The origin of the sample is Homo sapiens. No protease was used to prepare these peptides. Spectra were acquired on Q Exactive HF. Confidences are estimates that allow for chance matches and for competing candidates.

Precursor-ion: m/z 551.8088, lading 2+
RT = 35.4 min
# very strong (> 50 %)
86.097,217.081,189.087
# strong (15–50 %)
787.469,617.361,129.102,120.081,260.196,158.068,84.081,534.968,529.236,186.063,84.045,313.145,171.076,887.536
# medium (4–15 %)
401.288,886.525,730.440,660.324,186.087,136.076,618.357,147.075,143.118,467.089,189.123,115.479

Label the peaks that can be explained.
401.288,y3
617.361,y5
730.440,y6
787.469,y7
886.525,y8
217.081,b2
189.087,a2
84.045,imm. E-H2O
86.097,imm. L/I
887.536,y8 13C

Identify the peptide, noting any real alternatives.
  SEVGISELRL 0.99

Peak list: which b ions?
b2.

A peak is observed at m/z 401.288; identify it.
The peak at m/z 401.288 comes from y3, that is, the last 3 residues (LRL), charge 1+.

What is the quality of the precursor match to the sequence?
Theory gives m/z 551.8088; the error is then +0.1 ppm.